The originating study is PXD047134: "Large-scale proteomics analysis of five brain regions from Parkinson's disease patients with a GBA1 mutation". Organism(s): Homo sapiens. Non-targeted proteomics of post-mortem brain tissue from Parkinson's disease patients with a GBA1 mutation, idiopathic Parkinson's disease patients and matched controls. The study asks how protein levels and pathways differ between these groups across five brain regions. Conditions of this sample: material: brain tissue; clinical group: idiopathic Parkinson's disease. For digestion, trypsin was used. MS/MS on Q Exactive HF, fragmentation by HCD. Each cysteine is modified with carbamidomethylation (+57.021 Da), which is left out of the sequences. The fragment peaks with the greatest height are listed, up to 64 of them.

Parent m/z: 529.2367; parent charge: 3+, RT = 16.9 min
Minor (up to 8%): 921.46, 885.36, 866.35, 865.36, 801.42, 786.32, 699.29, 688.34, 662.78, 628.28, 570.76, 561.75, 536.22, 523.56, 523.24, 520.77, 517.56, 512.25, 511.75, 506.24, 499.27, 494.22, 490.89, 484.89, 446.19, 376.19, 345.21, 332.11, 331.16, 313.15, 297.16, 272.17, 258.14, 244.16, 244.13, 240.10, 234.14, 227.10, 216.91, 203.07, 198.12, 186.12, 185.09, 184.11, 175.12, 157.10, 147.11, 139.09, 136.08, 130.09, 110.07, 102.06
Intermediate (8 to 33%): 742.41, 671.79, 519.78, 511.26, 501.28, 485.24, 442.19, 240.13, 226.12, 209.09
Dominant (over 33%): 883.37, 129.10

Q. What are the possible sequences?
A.
  DKSDEKPSYCNSR (99%)

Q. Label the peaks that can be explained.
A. Imm-E 102.06, Imm-Y 136.08, y1 175.12, b2-H2O 226.12, b2-NH3 227.10, b2 244.13, b3-H2O 313.15, b3 331.16, internal SDE 332.11, y3 376.19, y7^2 442.19, b4 446.19, y12^3 490.89, y8^2 506.24, prec-H2O^3 523.24, prec-NH3^3 523.56, y4 536.22, y9-H2O^2 561.75, y9^2 570.76, y10^2 628.28, y11^2 671.79, y5 699.29, y6 786.32, y7-H2O 865.36, y7-NH3 866.35, y7 883.37